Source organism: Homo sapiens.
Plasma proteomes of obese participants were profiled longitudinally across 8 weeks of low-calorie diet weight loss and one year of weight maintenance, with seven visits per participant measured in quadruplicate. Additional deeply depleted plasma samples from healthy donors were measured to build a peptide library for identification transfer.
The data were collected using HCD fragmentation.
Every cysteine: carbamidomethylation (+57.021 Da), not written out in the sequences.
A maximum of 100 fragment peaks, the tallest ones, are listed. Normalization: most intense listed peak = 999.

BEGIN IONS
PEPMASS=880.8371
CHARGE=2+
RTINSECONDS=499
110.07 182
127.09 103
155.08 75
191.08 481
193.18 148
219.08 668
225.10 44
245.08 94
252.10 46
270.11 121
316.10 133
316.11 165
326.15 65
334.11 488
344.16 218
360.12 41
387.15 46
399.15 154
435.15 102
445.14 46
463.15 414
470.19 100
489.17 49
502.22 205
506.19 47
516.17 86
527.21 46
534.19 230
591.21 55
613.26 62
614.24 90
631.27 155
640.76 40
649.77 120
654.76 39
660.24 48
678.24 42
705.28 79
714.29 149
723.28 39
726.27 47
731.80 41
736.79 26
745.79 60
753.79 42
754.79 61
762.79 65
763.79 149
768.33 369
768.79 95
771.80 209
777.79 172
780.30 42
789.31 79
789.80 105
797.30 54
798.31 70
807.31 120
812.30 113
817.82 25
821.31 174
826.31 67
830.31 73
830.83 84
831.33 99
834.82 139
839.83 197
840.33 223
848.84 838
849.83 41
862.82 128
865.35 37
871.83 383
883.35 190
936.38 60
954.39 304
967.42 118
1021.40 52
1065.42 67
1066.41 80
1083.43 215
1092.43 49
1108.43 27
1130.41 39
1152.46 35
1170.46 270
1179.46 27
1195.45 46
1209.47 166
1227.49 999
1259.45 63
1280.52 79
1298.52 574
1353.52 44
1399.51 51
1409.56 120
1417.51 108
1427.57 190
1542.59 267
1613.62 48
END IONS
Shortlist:
1. M[Oxidation]ADEAGSEADHEGTHST 0.99
Error: +0.3 ppm; Cleavages seen: 15 of 16; Species: Homo sapiens; Precursor neutral mass: 1759.660 Da; Order not shown by the fragments: G13-T14
Matched peaks:
344.16	y3+
502.22	y5+
631.27	y6+
768.33	y7+
883.35	y8+
954.39	y9+
1083.43	y10+
1170.46	y11+
1227.49	y12+
614.24	y12++
1298.52	y13+
649.77	y13++
1427.57	y14+
714.29	y14++
1542.59	y15+
771.80	y15++
1613.62	y16+
807.31	y16++
219.08	b2+
334.11	b3+
463.15	b4+
534.19	b5+
591.21	b6+
678.24	b7+
1130.41	b11+
1259.45	b12+
1417.51	b14+
777.79	b15++
821.31	b16++
326.15	y3-H2O+
613.26	y6-H2O+
865.35	y8-H2O+
936.38	y9-H2O+
1065.42	y10-H2O+
1152.46	y11-H2O+
1209.47	y12-H2O+
1280.52	y13-H2O+
640.76	y13-H2O++
1409.56	y14-H2O+
705.28	y14-H2O++
762.79	y15-H2O++
798.31	y16-H2O++
155.08	b2-CH4SO+
270.11	b3-CH4SO+
316.10	b3-H2O+
399.15	b4-CH4SO+
445.14	b4-H2O+
470.19	b5-CH4SO+
516.17	b5-H2O+
527.21	b6-CH4SO+
1066.41	b11-CH4SO+
1195.45	b12-CH4SO+
1353.52	b14-CH4SO+
1399.51	b14-H2O+
768.79	b15-H2O++
812.30	b16-H2O++
191.08	a2+
435.15	a4+
506.19	a5+
848.84	parent-CH4SO++
871.83	parent-H2O++
225.10	internal-HS
245.08	internal-DE
316.11	internal-ADE
387.15	internal-ADEA
110.07	immonium H